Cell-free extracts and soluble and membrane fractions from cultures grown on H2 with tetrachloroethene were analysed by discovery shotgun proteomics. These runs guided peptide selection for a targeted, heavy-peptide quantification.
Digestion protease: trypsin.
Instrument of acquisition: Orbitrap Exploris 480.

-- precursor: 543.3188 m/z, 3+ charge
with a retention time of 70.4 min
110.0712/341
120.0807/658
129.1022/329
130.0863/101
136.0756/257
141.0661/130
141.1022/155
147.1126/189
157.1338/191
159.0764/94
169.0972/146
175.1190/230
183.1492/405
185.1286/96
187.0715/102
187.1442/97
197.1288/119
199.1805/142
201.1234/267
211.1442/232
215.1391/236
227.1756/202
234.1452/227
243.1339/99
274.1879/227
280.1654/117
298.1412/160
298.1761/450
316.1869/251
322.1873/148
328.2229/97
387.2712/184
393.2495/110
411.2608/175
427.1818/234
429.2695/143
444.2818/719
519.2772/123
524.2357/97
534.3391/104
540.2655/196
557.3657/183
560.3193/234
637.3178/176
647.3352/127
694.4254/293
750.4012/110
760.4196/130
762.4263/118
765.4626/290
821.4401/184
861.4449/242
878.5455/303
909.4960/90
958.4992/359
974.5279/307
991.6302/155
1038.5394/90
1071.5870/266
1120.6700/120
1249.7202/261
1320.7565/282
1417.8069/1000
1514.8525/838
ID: LPPAEEIIAHLPLSK, probability 0.99
Elemental formula: C76H126N18O21
Explained intensity: 67%
Bond coverage: 13 of 14
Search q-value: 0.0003
Neutral mass: 1626.935 Da
Fragment matches:
* 147.1126 = y1+
* 234.1452 = y2+
* 444.2818 = y4+
* 557.3657 = y5+
* 694.4254 = y6+
* 765.4626 = y7+
* 878.5455 = y8+
* 991.6302 = y9+
* 1120.6700 = y10+
* 1249.7202 = y11+
* 1320.7565 = y12+
* 1417.8069 = y13+
* 1514.8525 = y14+
* 211.1442 = b2+
* 637.3178 = b6+
* 750.4012 = b7+
* 1071.5870 = b10+
* 129.1022 = y1-H2O+
* 130.0863 = y1-NH3+
* 183.1492 = a2+
* 141.1022 = PA-CO internal
* 157.1338 = IA-CO internal
* 169.0972 = PA internal
* 185.1286 = IA internal
* 199.1805 = II-CO internal
* 201.1234 = LS internal
* 215.1391 = EI-CO internal
* 227.1756 = II internal
* 243.1339 = EI internal
* 280.1654 = PLS-H2O internal
* 298.1412 = PAE internal
* 298.1761 = PLS internal
* 322.1873 = IAH internal
* 411.2608 = LPLS internal
* 427.1818 = PAEE internal
* 524.2357 = PPAEE internal
* 540.2655 = PAEEI internal
* 110.0712 = imm(H)